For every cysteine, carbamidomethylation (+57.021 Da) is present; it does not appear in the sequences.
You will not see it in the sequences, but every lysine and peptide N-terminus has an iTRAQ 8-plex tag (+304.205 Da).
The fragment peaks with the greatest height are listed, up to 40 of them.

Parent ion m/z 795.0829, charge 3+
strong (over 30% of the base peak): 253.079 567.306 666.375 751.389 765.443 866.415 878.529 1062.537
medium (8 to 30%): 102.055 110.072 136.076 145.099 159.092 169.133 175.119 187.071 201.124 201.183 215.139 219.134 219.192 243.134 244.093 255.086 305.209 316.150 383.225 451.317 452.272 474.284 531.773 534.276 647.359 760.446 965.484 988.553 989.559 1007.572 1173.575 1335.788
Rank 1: FDVVLEADQPVDNYWIR (secure)
Formula: C103[13C]7H163N26[15N]O32
Neutral mass: 2382.227 Da
Residues whose order the peaks leave open: F1-D2, A7-Q9, N13-Y14, W15-I16
Explained peaks:
mz,ion
102.055,imm. E
136.076,imm. Y
159.092,imm. W
175.119,y1
187.071,internal-AD
215.139,internal-LE-28
243.134,internal-LE
244.093,internal-DQ
474.284,y3
531.773,y8(2+)
567.306,b2
666.375,b3
751.389,y5
765.443,b4
866.415,y6
878.529,b5
965.484,y7
989.559,b6-18
1007.572,b6
1062.537,y8
1173.575,y9-17

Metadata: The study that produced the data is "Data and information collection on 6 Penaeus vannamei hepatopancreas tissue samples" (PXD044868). The sample was sourced from Penaeus vannamei. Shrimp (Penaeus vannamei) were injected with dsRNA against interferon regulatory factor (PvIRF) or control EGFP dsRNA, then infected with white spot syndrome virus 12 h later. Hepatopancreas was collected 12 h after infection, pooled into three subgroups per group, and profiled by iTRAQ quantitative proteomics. Experimental condition: material: hepatopancreas; treatment: white spot syndrome virus infection; time: 12 h post infection. Digestion was done with trypsin. The instrument in this experiment was Q Exactive HF.